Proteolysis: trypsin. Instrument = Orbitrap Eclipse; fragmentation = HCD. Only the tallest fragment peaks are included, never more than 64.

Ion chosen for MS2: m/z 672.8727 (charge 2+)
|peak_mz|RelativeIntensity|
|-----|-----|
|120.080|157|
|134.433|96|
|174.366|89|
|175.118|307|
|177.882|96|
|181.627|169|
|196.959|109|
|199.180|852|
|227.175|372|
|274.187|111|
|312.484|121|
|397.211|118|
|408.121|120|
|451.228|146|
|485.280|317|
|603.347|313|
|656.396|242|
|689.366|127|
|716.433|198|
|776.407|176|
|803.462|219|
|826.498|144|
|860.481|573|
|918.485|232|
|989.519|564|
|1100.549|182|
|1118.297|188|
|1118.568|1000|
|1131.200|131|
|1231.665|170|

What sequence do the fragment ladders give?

The precursor has m/z 672.8727 and charge 2+, which gives a neutral mass of 1343.731 Da.

The y ions, taken from the C-terminus, build up from water plus a proton (19.018):
y1 175.118: +156.100 = R
y2 274.187: +99.069 = V
y ion 603.347: +329.160 = a stretch that the mass alone does not identify
y ion 716.433: +113.086 = L/I
y ion 803.462: +87.029 = S
y ion 860.481: +57.019 = G
y ion 989.519: +129.038 = E
y ion 1118.568: +129.049 = E
y ion 1231.665: +113.097 = L/I
Beyond the last y ion, up to the whole peptide (MH+): 113.07 = L/I

Putting the steps together: LLEEGSL[329.160 Da]VR. This is not a full sequence. Read L as L or I.

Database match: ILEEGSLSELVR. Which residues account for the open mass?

SEL weighs 329.159, for the gap of 329.160.
Calculated mass 1343.730 Da; observed 1343.731 Da.

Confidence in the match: confident, 99%
Ion assignments: {"1118.568": "y10", "199.180": "a2", "860.481": "y8", "989.519": "y9", "227.175": "b2", "603.347": "y5", "175.118": "y1", "803.462": "y7", "716.433": "y6", "1100.549": "y10-H2O", "1231.665": "y11", "274.187": "y2"}